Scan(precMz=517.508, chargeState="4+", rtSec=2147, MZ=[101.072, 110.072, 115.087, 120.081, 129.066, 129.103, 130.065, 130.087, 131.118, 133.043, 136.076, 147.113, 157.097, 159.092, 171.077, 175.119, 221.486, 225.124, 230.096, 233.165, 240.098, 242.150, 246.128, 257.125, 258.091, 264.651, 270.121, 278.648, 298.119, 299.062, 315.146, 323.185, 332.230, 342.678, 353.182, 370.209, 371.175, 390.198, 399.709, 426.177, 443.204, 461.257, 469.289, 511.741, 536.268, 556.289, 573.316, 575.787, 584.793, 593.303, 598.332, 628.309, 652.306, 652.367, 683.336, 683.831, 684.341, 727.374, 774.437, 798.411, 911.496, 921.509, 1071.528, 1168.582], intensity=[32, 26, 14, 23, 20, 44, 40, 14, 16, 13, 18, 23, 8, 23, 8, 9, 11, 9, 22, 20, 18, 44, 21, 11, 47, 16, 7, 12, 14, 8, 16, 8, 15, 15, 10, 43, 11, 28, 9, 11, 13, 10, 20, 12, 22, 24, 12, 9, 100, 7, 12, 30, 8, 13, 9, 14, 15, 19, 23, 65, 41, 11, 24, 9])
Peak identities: [(147.113, "y1"), (332.230, "y3"), (469.289, "y4"), (598.332, "y5"), (727.374, "y6"), (798.411, "y7"), (399.709, "y7^2+"), (911.496, "y8"), (1071.528, "y9"), (536.268, "y9^2+"), (1168.582, "y10"), (584.793, "y10^2+"), (390.198, "y10^3+"), (628.309, "y11^2+"), (242.150, "b2"), (370.209, "b3"), (556.289, "b4"), (684.341, "b5"), (129.103, "y1-H2O"), (130.087, "y1-NH3"), (575.787, "y10-H2O^2+"), (683.336, "y12-H2O^2+"), (683.831, "y12-NH3^2+"), (225.124, "b2-NH3"), (353.182, "b3-NH3"), (230.096, "internal PC(cam)-CO"), (257.125, "internal QQ"), (258.091, "internal PC(cam)"), (315.146, "internal QW"), (323.185, "internal HGK"), (371.175, "internal PC(cam)I"), (443.204, "internal QQW"), (101.072, "imm. Q"), (110.072, "imm. H"), (133.043, "imm. C(cam)"), (159.092, "imm. W")]
Plausible peptides:
#1 IQQWQQSPC(cam)IAEEHGKK: 99%
Chemical formula: C89H139N27O28S
Calculated monoisotopic mass: 2066.0004 Da
Intensity explained: 68%
From protein: CXXC-type zinc finger protein 1 (CXXC1, Q9P0U4)
Organism: Homo sapiens
Observed mass: 2066.003 Da
Stretches of unproven order: I1-Q2, G15-K16

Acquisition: Material from Homo sapiens was analysed. The sample: material: bladder tissue; method: LC-MS/MS, Q Exactive HF. Proteins were digested with trypsin. Fragmentation used: HCD.